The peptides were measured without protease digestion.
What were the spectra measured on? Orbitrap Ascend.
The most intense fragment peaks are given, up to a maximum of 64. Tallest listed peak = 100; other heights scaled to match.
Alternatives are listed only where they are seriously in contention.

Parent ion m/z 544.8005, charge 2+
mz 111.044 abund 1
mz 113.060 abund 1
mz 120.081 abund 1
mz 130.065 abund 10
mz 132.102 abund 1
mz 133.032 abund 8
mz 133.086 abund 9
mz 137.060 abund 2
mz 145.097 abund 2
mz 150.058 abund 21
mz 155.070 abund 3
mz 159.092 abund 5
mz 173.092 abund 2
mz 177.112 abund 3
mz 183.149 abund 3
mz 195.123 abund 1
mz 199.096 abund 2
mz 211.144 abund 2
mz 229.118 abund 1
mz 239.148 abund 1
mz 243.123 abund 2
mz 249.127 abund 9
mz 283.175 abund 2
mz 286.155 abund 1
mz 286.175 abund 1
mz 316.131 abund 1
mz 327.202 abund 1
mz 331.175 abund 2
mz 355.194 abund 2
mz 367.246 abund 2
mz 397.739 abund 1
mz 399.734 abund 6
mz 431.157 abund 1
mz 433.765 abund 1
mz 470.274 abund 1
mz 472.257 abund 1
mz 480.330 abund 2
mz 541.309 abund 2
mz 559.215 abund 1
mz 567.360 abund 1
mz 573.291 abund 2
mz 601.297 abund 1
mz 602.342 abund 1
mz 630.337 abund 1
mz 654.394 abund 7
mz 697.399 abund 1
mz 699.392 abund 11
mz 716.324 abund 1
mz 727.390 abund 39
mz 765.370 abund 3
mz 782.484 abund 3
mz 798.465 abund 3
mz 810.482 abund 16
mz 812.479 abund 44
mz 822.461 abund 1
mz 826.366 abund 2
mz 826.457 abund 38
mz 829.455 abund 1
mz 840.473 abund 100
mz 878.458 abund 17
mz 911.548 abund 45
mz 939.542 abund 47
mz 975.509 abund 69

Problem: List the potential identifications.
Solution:
1) IPLRSSWVM, probability 99%

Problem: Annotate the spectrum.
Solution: {"840.473": "b7", "975.509": "y8", "939.542": "b8", "911.548": "a8", "812.479": "a7", "727.390": "internal PLRSSW", "150.058": "y1", "878.458": "y7", "249.127": "y2", "654.394": "b6", "159.092": "imm W", "183.149": "a2", "765.370": "y6", "480.330": "b4", "211.144": "b2", "541.309": "internal PLRSS", "331.175": "internal RSS", "367.246": "internal PLR", "822.461": "b7-H2O", "567.360": "b5", "470.274": "b8²⁺", "286.155": "internal WV"}
Looks chimeric with: TAIWEDQNL (2+, m/z 545.26): y1 132.102, b2 173.092, b3 286.175, b4 472.257, b5 601.297, b6 716.324